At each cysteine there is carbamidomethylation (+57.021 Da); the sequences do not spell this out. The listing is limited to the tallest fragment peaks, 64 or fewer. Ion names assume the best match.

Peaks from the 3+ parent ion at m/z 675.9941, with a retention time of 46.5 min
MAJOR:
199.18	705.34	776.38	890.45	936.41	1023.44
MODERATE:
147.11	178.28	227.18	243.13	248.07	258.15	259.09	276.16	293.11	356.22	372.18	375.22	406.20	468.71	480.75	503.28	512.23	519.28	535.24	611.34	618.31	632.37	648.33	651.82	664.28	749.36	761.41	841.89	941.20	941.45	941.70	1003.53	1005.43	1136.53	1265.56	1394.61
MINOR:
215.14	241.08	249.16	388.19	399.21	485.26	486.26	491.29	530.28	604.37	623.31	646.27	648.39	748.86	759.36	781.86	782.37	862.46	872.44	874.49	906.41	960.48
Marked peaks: 147.11 y1 | 276.16 y2 | 375.22 y3 | 503.28 y4 | 618.31 y5 | 705.34 y6 | 776.38 y7 | 936.41 y8 | 468.71 y8^2 | 1023.44 y9 | 512.23 y9^2 | 1136.53 y10 | 1265.56 y11 | 1394.61 y12 | 227.18 b2 | 356.22 b3 | 519.28 b4 | 632.37 b5 | 761.41 b6 | 890.45 b7 | 1003.53 b8 | 258.15 y2-18 | 486.26 y4-17 | 759.36 y7-17 | 1005.43 y9-18 | 872.44 b7-18 | 199.18 a2 | 491.29 a4 | 604.37 a5 | 862.46 a7 | 215.14 int LE-28 | 241.08 int EE-18 | 243.13 int LE | 248.07 int SC | 259.09 int EE | 293.11 int EY | 372.18 int IEE | 388.19 int LEY-18 | 406.20 int LEY | 485.26 int IEEI | 535.24 int EYIE
Call: LLEYIEEISCASDQVEK, probability 99%
Mods: only the fixed ones | Theoretical neutral mass: 2024.9612 Da | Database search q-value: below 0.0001 | Source protein: Hyaluronan mediated motility receptor (HMMR, O75330) | Protein positions: 233-249 | Organism: Homo sapiens | Measured neutral mass: 2024.960 Da

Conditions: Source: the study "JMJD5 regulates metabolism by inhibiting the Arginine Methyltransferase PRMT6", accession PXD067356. The study covers Homo sapiens and Mus musculus. Conditions of this sample: genotype: JMJD5 catalytically dead mutant. Digestion was done with trypsin. For these measurements the instrument was Orbitrap Fusion Lumos and fragmentation was done by HCD.